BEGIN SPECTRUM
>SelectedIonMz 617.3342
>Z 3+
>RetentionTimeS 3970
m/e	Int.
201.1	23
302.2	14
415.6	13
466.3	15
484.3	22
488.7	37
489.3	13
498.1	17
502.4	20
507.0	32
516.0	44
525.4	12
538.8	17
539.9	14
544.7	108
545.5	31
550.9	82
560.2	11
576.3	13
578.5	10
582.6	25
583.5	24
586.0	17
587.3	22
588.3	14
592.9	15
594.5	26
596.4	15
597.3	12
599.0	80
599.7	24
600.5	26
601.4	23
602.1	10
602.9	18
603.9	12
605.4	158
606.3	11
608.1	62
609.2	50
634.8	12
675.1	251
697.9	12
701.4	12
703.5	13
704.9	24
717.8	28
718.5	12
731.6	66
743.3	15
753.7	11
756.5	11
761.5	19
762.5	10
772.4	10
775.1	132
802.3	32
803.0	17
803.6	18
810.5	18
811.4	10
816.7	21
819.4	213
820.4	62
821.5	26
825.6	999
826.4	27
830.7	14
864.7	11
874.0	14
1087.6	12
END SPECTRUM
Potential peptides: {"SITSLMQIRPDYANLK": "confident, 99%"}
Modified residues: none | Precursor neutral mass: 1848.981 Da | Order not shown by the fragments: S1-I2, M6-I8, P10-K16
Peak labels: 201.1 b2 | 484.3 b5-H2O | 488.7 y8^2 | 516.0 b9^2 | 550.9 y14^3 | 600.5 y10-H2O^2 | 605.4 a6 | 675.1 y11^2 | 731.6 y12^2 | 775.1 y13^2 | 802.3 y7-H2O | 825.6 y14^2

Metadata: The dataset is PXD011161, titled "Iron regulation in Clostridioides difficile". The sample was prepared from Clostridioides difficile 050-P50-2011. Sample conditions: material: cells (cytoplasmic proteome); genotype: wild type; treatment: low iron; dose: 0.2 µM iron; time: exponential growth phase; medium: Clostridium difficile minimal medium (CDMM). The digest was prepared with trypsin. Recorded with CID fragmentation (instrument: LTQ Orbitrap Elite). Low-resolution MS/MS; allow 0.5 m/z on fragment masses.